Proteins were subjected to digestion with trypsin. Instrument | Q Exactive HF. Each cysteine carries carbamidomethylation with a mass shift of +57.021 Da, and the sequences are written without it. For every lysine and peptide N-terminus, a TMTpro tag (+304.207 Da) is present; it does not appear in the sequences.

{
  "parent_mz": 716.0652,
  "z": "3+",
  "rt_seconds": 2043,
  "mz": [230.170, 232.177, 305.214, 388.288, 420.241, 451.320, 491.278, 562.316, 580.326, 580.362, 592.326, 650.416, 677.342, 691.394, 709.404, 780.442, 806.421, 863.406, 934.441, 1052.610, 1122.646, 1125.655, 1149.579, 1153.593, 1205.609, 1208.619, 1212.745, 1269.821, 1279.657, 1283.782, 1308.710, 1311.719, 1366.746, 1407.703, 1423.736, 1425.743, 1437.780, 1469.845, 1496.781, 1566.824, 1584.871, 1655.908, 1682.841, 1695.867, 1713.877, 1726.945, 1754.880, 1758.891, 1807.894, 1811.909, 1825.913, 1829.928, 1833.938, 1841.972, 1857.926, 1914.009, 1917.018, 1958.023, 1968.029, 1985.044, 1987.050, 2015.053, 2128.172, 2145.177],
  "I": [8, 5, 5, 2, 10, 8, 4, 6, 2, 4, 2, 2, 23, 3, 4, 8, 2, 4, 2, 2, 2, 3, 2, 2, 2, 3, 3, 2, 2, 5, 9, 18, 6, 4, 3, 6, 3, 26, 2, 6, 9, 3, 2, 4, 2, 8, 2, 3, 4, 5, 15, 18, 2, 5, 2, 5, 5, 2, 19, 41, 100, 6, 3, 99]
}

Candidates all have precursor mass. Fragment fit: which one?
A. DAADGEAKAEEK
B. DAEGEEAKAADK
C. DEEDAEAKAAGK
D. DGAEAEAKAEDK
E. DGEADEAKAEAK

Pick A, DAADGEAKAEEK. The b and y ions that match come to 20 for A, 8 for B, 6 for C, 6 for D and 6 for E.

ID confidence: 99%
Identified fragments: [(305.214, "intact tag"), (420.241, "b1"), (451.320, "y1"), (491.278, "b2"), (562.316, "b3"), (580.362, "y2"), (677.342, "b4"), (691.394, "y3-H2O"), (709.404, "y3"), (780.442, "y4"), (863.406, "b6"), (934.441, "b7"), (1212.745, "y5"), (1283.782, "y6"), (1366.746, "b8"), (1437.780, "b9"), (1469.845, "y8"), (1566.824, "b10"), (1584.871, "y9"), (1655.908, "y10"), (1695.867, "b11"), (1726.945, "y11")]